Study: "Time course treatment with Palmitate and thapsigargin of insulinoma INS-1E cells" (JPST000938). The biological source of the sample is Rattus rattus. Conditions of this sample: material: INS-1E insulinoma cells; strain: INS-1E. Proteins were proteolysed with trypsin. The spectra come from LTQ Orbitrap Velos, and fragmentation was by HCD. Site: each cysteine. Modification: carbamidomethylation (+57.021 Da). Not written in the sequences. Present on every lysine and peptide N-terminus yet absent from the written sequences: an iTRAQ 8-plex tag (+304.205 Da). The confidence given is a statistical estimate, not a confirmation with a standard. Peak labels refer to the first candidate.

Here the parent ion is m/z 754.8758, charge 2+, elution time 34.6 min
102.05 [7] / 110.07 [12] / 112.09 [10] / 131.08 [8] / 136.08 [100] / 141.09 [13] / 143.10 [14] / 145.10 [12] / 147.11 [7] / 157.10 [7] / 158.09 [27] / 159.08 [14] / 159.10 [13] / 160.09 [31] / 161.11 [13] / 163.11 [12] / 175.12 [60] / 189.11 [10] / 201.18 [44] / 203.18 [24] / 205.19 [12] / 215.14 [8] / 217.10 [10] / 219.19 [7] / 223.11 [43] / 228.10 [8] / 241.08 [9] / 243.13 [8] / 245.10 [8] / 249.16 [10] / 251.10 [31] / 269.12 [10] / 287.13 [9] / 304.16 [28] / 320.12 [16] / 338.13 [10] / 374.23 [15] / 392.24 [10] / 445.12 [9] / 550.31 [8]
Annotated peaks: 136.08 imm. Y | 175.12 y1 | 304.16 y2 | 158.09 y1-NH3 | 320.12 internal SYS-H2O | 112.09 imm. R-NH3 | 392.24 b1 | 338.13 internal SYS | 287.13 y2-NH3 | 550.31 b3 | 102.05 imm. E
Proposed sequence: SASYSYLEER [highly likely, 90%]
PTMs: only the fixed ones | Chemical formula: C59[13C]7H101N16[15N]O23 | Calculated monoisotopic mass: 1507.7461 Da | Explained intensity: 41% | Backbone bonds with an ion: 4 of 9 | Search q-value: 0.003 | From protein: Protein phosphatase 1 regulatory subunit 12A (Ppp1r12a, Q10728) | Protein positions: 910-919 | Order not shown by the fragments: A2-S3, Y4-E8